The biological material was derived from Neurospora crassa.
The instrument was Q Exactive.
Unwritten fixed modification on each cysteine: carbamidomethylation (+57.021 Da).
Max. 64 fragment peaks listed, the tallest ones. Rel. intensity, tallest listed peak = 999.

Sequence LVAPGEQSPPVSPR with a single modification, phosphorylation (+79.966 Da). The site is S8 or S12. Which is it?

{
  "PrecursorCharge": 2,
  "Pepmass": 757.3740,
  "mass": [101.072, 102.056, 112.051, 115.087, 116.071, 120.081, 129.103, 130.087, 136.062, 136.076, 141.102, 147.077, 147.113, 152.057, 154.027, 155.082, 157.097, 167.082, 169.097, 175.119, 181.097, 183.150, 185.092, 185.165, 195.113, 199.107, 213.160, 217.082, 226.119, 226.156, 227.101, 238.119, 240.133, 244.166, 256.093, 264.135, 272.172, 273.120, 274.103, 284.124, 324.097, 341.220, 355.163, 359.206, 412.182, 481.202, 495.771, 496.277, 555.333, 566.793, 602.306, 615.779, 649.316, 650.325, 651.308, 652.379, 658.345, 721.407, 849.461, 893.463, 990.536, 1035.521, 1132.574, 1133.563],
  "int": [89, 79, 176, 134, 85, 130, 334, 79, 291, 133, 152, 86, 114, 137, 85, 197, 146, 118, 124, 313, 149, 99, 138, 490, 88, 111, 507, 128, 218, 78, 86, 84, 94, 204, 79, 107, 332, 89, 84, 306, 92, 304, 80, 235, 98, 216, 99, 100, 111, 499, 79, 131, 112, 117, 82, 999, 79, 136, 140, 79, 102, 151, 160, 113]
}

The modification is on S8: LVAPGEQS[Phospho]PPVSPR. On the basis of y3 at 359.206, y5 at 555.333 and y6 at 652.379, the site that fits is S8, not S12.

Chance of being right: 99%
Fragment matches: 101.072 immonium Q, 102.056 immonium E, 141.102 internal-AP-CO, 155.082 internal-PG, 157.097 internal-SP-CO, 167.082 internal-SP-H2O, 169.097 internal-AP, 175.119 y1, 185.092 internal-SP, 185.165 a2, 195.113 internal-PP, 213.160 b2, 226.119 internal-APG, 272.172 y2, 284.124 internal-PGE, 355.163 internal-APGE, 359.206 y3, 412.182 internal-PGEQ, 555.333 y5, 566.793 y11-H3PO4²⁺, 602.306 y12-H3PO4²⁺, 615.779 y11²⁺, 651.308 y12²⁺, 652.379 y6, 721.407 y7-H3PO4, 849.461 y8-H3PO4, 1035.521 y10-H3PO4, 1132.574 y11-H3PO4, 1133.563 y11-H3PO4 isotope